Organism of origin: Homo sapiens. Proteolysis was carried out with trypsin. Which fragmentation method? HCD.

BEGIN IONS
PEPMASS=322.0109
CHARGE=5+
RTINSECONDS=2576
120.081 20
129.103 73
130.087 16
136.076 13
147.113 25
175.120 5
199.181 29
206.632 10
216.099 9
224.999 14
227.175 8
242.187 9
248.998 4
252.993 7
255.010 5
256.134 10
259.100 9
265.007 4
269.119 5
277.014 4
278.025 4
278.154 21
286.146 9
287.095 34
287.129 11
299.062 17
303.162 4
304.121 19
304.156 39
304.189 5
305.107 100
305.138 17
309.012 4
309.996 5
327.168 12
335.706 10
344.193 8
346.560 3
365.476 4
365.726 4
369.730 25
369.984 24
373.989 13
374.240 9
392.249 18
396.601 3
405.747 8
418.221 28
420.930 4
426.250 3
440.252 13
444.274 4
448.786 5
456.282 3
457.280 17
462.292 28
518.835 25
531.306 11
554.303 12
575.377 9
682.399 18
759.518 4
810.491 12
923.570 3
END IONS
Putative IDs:
#1 LKSQILLKKYLMK - 0.99
PTMs: none
Species: Homo sapiens
Assigned peaks:
- y1-H2O, 129.103
- y1-NH3, 130.087
- imm(Y), 136.076
- y1, 147.113
- b2, 242.187
- y2, 278.154
- internal KSQ, 344.193
- y6^2+, 405.747
- b4-NH3, 440.252
- b4, 457.280
- y7^2+, 462.292
- y8^2+, 518.835
- y4, 554.303
- y9^2+, 575.377
- y5, 682.399
- y6, 810.491
- y7, 923.570